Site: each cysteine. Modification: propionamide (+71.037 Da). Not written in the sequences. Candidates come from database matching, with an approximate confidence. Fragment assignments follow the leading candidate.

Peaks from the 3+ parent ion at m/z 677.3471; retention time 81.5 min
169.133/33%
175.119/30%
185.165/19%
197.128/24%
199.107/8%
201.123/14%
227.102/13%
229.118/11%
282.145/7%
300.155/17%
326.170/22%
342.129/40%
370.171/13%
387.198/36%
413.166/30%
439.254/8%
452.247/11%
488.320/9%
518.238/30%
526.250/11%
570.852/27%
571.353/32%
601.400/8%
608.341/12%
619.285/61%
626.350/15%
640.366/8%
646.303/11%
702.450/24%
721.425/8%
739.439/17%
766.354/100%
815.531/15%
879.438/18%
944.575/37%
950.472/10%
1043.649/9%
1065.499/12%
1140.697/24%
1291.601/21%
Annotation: {"y1": 175.12, "y3": 387.20, "y4": 518.24, "y5": 619.29, "y6": 766.35, "y7": 879.44, "y8": 950.47, "y9": 1065.50, "y11": 1291.60, "y11++": 646.30, "b2": 229.12, "b3": 300.16, "b7": 626.35, "b8": 739.44, "y3-NH3": 370.17, "b3-H2O": 282.15, "b5-H2O": 452.25, "b7-H2O": 608.34, "b8-H2O": 721.43, "a2": 201.12, "int PE-CO": 199.11, "int PE": 227.10, "int PED": 342.13, "int PEDA": 413.17, "int PEDAI": 526.25}
Sequences that fit:
1) EVALGVGIPEDAIFTMPDR: 99%
Share of listed intensity explained: 65% | Backbone bonds with an ion: 12 of 18 | Observed mass: 2029.019 Da | Stretches of unproven order: E1-V2, L4-G7, P9-E10, P17-D18
Another precursor seems to contribute: IVPVEITISLLR (2+, m/z 676.93): y4 488.32, y5 601.40, y6 702.45, y7 815.53, y8 944.58, y9 1043.65, y10 1140.70

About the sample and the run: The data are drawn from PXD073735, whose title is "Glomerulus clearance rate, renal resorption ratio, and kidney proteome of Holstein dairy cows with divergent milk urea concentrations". Taxon: Bos taurus. Sample conditions: strain: German Holstein; material: kidney cortex and medulla; medium: total mixed ration, 15% crude protein. Proteins were proteolysed with trypsin. Tandem mass spectra were obtained on Q Exactive HF.